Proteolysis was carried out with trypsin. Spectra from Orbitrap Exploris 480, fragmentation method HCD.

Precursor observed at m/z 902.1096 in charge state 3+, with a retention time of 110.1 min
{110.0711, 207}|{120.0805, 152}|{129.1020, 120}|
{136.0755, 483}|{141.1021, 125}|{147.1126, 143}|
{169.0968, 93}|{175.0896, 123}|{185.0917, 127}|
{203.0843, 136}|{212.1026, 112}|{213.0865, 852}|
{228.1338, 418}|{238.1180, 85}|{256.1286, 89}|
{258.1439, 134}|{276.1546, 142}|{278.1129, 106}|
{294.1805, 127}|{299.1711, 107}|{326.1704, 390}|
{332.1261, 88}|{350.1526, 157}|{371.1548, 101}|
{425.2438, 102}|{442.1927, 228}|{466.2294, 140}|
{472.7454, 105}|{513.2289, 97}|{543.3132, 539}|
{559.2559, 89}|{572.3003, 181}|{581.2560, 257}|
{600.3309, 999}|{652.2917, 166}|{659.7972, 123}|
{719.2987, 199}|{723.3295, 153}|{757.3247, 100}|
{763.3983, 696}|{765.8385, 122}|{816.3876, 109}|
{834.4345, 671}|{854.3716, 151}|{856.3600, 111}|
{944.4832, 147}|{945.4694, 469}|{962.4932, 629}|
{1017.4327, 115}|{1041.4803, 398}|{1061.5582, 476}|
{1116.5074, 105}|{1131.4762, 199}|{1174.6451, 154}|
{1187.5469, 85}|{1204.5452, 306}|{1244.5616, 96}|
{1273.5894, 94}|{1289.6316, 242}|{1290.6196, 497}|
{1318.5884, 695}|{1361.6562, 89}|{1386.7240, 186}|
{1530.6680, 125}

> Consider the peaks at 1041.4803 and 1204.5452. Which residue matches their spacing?
Gap: 163.0649 | Match: tyrosine (Y) | Residue mass: 163.0633

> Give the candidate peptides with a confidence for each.
* MAFIHPATGDYNPDLVQAYGPGLEK: 99%

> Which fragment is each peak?
y6 600.3309 | internal PD 213.0865 | y7 763.3983 | b12 1318.5884 | y8 834.4345 | y9 962.4932 | y5 543.3132 | Imm-Y 136.0755 | y10 1061.5582 | y9-17 945.4694 | internal VQ 228.1338 | b10 1041.4803 | internal PDL 326.1704 | b11 1204.5452 | internal PATGD 442.1927 | Imm-H 110.0711 | y13 1386.7240 | b3 350.1526 | y11 1174.6451 | Imm-F 120.0805 | y9-18 944.4832 | y1 147.1126 | y2 276.1546 | b2 203.0843 | y2-18 258.1439 | internal PD-28 185.0917 | b14 1530.6680 | internal PA-28 141.1021 | a2 175.0896 | b12^2+ 659.7972 | b14^2+ 765.8385 | y1-18 129.1020 | internal NP 212.1026 | internal VQA 299.1711 | internal YN 278.1129 | y9-18^2+ 472.7454 | b14-17^2+ 757.3247 | internal PA 169.0968

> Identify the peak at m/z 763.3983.
That's y7 at m/z 763.3983, in other words the last 7 residues (YGPGLEK), charge 1+.

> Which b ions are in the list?
b2, b3, b10, b11, b12 and b14.

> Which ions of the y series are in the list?
y1, y2, y5, y6, y7, y8, y9, y10, y11 and y13.